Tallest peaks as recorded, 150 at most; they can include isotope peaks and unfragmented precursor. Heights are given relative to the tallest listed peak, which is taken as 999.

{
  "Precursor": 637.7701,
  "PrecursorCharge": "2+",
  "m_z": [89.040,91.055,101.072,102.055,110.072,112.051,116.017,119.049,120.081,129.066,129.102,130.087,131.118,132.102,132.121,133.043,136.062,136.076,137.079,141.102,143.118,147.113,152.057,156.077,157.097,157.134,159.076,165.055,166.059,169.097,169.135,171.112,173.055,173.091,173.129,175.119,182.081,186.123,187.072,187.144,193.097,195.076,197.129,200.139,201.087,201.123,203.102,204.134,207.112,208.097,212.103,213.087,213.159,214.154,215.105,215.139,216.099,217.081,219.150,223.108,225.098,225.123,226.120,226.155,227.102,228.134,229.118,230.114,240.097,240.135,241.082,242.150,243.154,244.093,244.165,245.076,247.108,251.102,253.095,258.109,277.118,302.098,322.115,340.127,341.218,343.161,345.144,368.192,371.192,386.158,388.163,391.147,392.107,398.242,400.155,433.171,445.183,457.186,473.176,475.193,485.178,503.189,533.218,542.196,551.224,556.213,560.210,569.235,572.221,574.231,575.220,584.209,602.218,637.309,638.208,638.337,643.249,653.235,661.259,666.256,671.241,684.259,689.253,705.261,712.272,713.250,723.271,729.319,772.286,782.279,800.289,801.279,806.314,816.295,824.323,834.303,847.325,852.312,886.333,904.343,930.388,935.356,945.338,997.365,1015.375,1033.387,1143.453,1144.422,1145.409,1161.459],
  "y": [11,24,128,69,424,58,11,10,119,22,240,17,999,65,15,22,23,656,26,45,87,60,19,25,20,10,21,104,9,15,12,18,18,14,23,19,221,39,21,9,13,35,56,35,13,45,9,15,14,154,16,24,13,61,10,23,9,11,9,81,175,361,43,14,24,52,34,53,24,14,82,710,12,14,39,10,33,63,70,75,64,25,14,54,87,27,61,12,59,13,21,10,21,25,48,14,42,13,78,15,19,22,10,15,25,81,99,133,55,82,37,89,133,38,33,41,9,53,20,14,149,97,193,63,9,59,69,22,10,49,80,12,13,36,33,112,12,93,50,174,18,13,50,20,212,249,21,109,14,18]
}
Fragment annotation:
mz,ion
182.081,y1
345.144,y2
569.235,y4
684.259,y5
847.325,y6
904.343,y7
1033.387,y8
1161.459,y9
242.150,b2
371.192,b3
930.388,b8
551.224,y4-H2O
666.256,y5-H2O
886.333,y7-H2O
1015.375,y8-H2O
1144.422,y9-NH3
572.221,y9-H2O 2+
225.123,b2-NH3
457.186,b8-NH3 2+
214.154,a2
322.115,int(DHS-H2O)
340.127,int(DHS)
388.163,int(HSY)
473.176,int(GYDH)
503.189,int(YDHS)
101.072,imm. Q
102.055,imm. E
110.072,imm. H
136.076,imm. Y
137.079,imm. Y 13C
243.154,b2 13C
Top candidate: LQEGYDHSYY
Confidence: high
Next best: none found
Monoisotopic mass: 1273.5251 Da
Matched intensity: 41%
Bonds covered: 8 of 9
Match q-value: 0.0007
Source protein: S-formylglutathione hydrolase (Esd, Q9R0P3)
Protein positions: 254-263
Taxon: Mus musculus
Termini: one end was not made by the enzyme
Residues the ladder does not order: H7-S8

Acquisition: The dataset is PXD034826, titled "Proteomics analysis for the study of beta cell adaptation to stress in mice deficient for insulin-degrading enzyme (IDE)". The sample was taken from Mus musculus. Experimental condition: strain: NOD; material: pancreatic islets. Digestion of the proteins employed trypsin. The spectra were recorded on timsTOF. Multiply charged fragments may be listed at their singly charged m/z, since the data were charge-deconvoluted.